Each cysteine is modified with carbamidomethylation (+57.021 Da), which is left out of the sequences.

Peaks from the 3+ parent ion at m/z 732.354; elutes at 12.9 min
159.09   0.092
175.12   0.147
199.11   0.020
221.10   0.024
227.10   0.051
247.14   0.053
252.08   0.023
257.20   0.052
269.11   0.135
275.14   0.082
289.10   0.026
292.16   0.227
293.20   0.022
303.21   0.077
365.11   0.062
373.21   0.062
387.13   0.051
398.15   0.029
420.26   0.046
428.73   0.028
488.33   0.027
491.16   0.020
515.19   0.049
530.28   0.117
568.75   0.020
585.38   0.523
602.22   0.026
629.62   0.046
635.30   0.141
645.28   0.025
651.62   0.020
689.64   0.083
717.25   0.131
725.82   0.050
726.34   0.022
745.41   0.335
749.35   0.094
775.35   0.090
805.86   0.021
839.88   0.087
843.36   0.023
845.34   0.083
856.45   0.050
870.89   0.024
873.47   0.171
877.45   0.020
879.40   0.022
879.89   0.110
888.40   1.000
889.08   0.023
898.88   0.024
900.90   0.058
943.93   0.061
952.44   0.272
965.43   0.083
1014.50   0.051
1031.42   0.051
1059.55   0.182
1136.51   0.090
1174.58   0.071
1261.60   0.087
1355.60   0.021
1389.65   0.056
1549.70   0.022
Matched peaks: 175.12 = y1, 303.21 = y2, 488.33 = y4, 585.38 = y5, 293.20 = y5^2, 745.41 = y6, 373.21 = y6^2, 873.47 = y7, 1059.55 = y8, 530.28 = y8^2, 1174.58 = y9, 1261.60 = y10, 1389.65 = y11, 1549.70 = y12, 775.35 = y12^2, 839.88 = y13^2, 888.40 = y14^2, 952.44 = y15^2, 635.30 = y15^3, 292.16 = b2, 420.26 = b3, 1136.51 = b9, 725.82 = b11^2, 856.45 = y7-NH3, 428.73 = y7-NH3^2, 879.40 = y14-H2O^2, 879.89 = y14-NH3^2, 943.93 = y15-NH3^2, 275.14 = b2-NH3, 199.11 = int PE-CO, 227.10 = int PE, 257.20 = int KK, 289.10 = int CQ, 387.13 = int PEC, 491.16 = int CQSD, 515.19 = int PECQ, 602.22 = int PECQS, 717.25 = int PECQSD, 159.09 = immonium W
Top hit: YKKPECQSDWQCPGKKR [99%]
Explained intensity: 81%
Cleavages seen: 14 of 16
Taxon: Homo sapiens

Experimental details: Species sampled: Homo sapiens. Experimental condition: material: urine; method: MStern blot, Q Exactive, 75 min gradient, DDA. Proteolysis was carried out with trypsin. MS2 fragmentation method: HCD.